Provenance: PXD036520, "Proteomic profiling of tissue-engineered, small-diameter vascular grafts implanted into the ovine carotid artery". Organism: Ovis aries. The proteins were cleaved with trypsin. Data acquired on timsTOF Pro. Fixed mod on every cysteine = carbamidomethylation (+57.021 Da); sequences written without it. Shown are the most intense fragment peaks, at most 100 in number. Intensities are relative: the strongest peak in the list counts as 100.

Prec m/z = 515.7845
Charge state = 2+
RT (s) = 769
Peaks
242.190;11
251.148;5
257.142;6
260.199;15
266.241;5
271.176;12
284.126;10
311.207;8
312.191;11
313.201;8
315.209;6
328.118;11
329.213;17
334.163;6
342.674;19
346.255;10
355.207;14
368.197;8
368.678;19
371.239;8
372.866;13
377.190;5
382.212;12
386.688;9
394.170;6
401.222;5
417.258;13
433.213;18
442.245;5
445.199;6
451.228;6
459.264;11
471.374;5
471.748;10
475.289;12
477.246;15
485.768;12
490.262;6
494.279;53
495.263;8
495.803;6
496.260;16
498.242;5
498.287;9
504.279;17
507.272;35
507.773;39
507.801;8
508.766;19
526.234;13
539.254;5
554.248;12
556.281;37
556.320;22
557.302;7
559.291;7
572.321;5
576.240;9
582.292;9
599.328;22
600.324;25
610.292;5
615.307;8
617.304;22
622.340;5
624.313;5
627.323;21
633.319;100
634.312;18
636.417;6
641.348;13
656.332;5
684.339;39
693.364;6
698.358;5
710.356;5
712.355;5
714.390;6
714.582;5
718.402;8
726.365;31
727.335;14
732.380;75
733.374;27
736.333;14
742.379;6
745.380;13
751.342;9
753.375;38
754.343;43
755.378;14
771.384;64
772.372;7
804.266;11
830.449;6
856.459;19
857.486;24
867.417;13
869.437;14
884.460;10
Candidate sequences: {"(+43.01)-RLENAGSLK": "tentative"}
Observed mass: 1029.554 Da
Annotated peaks: {"260.199": "y2", "313.201": "b2", "329.213": "y3-H2O", "334.163": "b6-NH3^2+", "342.674": "b6^2+", "377.190": "b7-H2O^2+", "442.245": "b3", "475.289": "y5", "507.272": "precursor-NH3^2+", "507.773": "precursor-NH3^2+ isotope", "539.254": "b4-NH3", "556.281": "b4", "599.328": "a5", "610.292": "b5-NH3", "627.323": "b5", "684.339": "b6", "753.375": "b7-H2O", "754.343": "b7-NH3", "771.384": "b7", "867.417": "b8-NH3", "884.460": "b8"}